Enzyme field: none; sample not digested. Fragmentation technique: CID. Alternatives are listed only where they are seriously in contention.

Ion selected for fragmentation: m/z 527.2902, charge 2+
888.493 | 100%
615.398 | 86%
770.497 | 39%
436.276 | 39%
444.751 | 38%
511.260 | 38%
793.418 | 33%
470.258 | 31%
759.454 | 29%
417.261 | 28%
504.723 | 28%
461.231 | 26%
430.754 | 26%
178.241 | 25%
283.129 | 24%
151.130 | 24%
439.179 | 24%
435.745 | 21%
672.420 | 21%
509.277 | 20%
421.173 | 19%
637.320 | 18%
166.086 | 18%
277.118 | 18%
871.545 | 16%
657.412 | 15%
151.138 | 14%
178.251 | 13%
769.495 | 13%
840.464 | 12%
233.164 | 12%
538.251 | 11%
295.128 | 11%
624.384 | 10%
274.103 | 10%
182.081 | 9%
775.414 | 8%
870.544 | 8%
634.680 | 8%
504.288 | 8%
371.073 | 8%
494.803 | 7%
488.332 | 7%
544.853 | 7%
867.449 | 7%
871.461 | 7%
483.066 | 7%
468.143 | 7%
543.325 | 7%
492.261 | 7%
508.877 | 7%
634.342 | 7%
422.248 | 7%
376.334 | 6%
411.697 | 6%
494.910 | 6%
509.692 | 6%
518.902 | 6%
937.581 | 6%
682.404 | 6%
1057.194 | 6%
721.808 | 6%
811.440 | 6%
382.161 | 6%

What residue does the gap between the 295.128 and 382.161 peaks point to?
It works out to 87.033, which fits serine (S) (residue mass 87.032).

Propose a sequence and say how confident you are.
FIRVVGSEF
Confidence in the match: 99%

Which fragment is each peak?
- 166.086: y1
- 295.128: y2
- 382.161: y3
- 439.179: y4
- 538.251: y5
- 637.320: y6
- 793.418: y7
- 417.261: b3
- 615.398: b5
- 672.420: b6
- 759.454: b7
- 888.493: b8
- 444.751: b8(2+)
- 277.118: y2-18
- 421.173: y4-18
- 775.414: y7-18
- 871.461: b8-17
- 435.745: b8-18(2+)
- 233.164: a2
- 274.103: int. GSE